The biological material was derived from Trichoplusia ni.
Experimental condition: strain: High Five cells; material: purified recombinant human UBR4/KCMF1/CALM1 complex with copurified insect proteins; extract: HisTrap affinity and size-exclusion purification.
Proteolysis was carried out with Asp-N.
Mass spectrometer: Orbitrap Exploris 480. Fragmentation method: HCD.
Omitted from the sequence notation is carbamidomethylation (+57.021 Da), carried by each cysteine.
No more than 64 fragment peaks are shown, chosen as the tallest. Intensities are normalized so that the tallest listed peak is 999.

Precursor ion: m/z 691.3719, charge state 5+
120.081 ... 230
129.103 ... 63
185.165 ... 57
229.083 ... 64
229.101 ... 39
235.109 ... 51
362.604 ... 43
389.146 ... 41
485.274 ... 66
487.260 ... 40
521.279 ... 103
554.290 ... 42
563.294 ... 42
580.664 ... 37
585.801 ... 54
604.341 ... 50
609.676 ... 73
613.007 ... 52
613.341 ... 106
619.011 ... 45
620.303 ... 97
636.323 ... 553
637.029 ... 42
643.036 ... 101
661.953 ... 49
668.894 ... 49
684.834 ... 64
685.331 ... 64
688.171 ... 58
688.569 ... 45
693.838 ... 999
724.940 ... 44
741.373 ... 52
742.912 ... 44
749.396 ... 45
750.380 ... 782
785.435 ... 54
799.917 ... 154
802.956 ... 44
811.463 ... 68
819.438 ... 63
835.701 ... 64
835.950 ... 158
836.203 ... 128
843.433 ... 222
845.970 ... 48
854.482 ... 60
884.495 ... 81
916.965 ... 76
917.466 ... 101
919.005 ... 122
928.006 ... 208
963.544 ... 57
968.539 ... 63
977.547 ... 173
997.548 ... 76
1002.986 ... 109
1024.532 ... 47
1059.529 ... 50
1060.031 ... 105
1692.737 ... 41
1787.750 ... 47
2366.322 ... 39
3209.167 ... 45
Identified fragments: 521.279 (y8^2); 585.801 (y9^2 +E); 636.323 (y10^2 +T); 693.838 (y11^2 +D); 750.380 (y12^2 +I); 799.917 (y13^2 +V); 843.433 (y14^2 +S); 916.965 (y15^2 +F); 1002.986 (y17^2 +GD); 1059.529 (y18^2 +L); 749.396 (y19^3 +K); 819.438 (y21^3 +PI); 229.083 (b2 +(ac)-AD); 997.548 (b9); 604.341 (b11^2 +PI); 724.940 (b13^2 +KL); 884.495 (b16^2 +GDF); 928.006 (b17^2 +S); 619.011 (b17^3); 977.547 (b18^2 +V); 1024.532 (y8-17); 684.834 (y11-18^2); 685.331 (y11-17^2); 741.373 (y12-18^2); 919.005 (b17-18^2); 968.539 (b18-18^2); 235.109 (int. FS); 120.081 (imm(F)); 917.466 (y15^2 M+1); 1060.031 (y18^2 M+1)
Match: (ac)-ADSGLKRNIPIKLGDFSVIDTEFSSIRERF - 0.90
Mods: acetylation on the N-terminus
Elemental formula: C154H246N42O48
Precursor mass error: +3.8 ppm
Explained intensity: 70%
Bond coverage: 13 of 29
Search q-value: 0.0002
Measured neutral mass: 3451.823 Da